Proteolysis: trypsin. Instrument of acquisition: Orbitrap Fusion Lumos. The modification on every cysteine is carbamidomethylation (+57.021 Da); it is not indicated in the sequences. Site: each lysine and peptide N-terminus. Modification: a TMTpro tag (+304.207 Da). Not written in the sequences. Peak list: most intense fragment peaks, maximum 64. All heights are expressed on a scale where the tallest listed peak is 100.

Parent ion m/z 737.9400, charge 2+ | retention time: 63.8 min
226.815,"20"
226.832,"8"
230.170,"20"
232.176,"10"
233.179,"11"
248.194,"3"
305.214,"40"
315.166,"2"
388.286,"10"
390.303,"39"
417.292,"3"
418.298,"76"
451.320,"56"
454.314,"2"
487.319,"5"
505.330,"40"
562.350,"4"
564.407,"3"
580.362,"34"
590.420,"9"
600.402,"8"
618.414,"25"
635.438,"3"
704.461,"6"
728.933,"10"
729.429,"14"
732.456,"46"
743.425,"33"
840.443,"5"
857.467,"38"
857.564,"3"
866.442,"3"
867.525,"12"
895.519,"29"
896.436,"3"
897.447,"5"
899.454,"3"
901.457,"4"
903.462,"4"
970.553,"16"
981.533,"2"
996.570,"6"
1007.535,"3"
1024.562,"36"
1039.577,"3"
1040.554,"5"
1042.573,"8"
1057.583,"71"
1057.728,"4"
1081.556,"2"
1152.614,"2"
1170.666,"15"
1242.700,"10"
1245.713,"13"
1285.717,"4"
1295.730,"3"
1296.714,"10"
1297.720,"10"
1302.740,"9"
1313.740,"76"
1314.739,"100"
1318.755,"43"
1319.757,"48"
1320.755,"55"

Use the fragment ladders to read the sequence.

Converting the precursor at m/z 737.9400 (2+) to neutral mass gives 1473.865 Da.

Reading the y ions from the C-terminus, with water plus a proton (19.018) as the start:
y1 451.320: +432.302 = K(+304.21)
y2 580.362: +129.042 = E
y3 743.425: +163.063 = Y
y4 857.467: +114.042 = N
y5 970.553: +113.086 = L/I
y6 1057.583: +87.030 = S
Step from the last y ion to MH+: 417.29 = L/I with the terminal +304.21

b series, N-terminal residue first, counted from a proton (1.007):
b1 418.298: +417.291 = L/I with the terminal +304.21
b2 505.330: +87.032 = S
b3 618.414: +113.084 = L/I
b4 732.456: +114.042 = N
b5 895.519: +163.063 = Y
b6 1024.562: +129.043 = E
Interval from the last b ion to the full peptide (MH+ less H2O): 432.30 = K(+304.21)

Matched peptide: ISLNYEK. Calculated mass: 1473.869 Da. The ladders do not distinguish L from I.

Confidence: high, 99%
Fragment matches: [(418.30, "b1"), (1057.58, "y6"), (451.32, "y1"), (732.46, "b4"), (505.33, "b2"), (305.21, "cleaved tag"), (390.30, "a1"), (857.47, "y4"), (1024.56, "b6"), (580.36, "y2"), (743.43, "y3"), (895.52, "b5"), (618.41, "b3"), (970.55, "y5"), (729.43, "precursor-NH3++"), (867.53, "a5"), (728.93, "precursor-H2O++"), (590.42, "a3"), (600.40, "b3-H2O"), (704.46, "a4"), (996.57, "a6"), (1040.55, "y6-NH3"), (840.44, "y4-NH3"), (487.32, "b2-H2O"), (562.35, "y2-H2O"), (1007.54, "b6-NH3"), (1039.58, "y6-H2O"), (315.17, "SLN internal")]